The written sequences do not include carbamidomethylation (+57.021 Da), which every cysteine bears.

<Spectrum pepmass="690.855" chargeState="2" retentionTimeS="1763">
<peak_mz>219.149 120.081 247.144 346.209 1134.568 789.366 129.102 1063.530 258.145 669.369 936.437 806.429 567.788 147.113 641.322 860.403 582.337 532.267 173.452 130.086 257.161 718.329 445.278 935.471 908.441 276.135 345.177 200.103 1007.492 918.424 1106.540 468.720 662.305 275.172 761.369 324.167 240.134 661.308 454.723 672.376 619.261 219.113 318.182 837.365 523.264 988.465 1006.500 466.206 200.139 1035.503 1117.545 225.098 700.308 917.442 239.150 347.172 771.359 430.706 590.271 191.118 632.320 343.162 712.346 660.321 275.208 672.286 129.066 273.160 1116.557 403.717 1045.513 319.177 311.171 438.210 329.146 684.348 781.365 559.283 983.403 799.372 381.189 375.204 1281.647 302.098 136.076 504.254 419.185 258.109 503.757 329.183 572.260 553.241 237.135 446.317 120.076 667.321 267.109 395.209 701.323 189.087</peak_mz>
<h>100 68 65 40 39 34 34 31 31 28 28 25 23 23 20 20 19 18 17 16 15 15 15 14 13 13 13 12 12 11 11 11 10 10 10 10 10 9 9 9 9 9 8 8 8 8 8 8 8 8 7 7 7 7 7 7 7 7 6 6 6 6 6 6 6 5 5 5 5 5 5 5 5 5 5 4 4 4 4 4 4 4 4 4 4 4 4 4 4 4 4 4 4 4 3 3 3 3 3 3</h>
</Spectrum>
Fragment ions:
mz,ion
147.113,y1
275.172,y2
346.209,y3
445.278,y4
582.337,y5
669.369,y6
806.429,y7
403.717,y7++
935.471,y8
1006.500,y9
503.757,y9++
1063.530,y10
532.267,y10++
1134.568,y11
567.788,y11++
1281.647,y12
641.322,y12++
247.144,b2
318.182,b3
375.204,b4
712.346,b7
799.372,b8
936.437,b9
468.720,b9++
1035.503,b10
1106.540,b11
129.102,y1-H2O
130.086,y1-NH3
257.161,y2-H2O
258.145,y2-NH3
329.183,y3-NH3
395.209,y7-NH3++
1045.513,y10-H2O
523.264,y10-H2O++
1116.557,y11-H2O
1117.545,y11-NH3
632.320,y12-H2O++
781.365,b8-H2O
918.424,b9-H2O
219.149,a2
684.348,a7
908.441,a9
129.066,internal AG
191.118,internal FA-CO
200.103,internal AQ
219.113,internal FA
225.098,internal HS
237.135,internal HV
258.109,internal GAE
267.109,internal EH
276.135,internal FAG
324.167,internal SHV
329.146,internal AGAE
347.172,internal FAGA
120.081,Imm-F
504.254,y9++ M+1
Call: VFAGAEHSHVAQK (prob. 0.99)
Calculated mass: 1379.6946 Da
Share of listed intensity explained: 73%
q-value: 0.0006
Species: Fusobacterium nucleatum
Precursor neutral mass: 1379.695 Da
Stretches of unproven order: none

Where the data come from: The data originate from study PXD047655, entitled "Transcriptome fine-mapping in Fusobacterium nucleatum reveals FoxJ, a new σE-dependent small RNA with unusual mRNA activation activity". Sample: Fusobacterium nucleatum subsp. nucleatum ATCC 23726. Conditions of this sample: strain: ATCC 23726; material: cells; genome: NZ_CP028109.1. Proteolysis: trypsin. Instrument and fragmentation method: Orbitrap Fusion, HCD.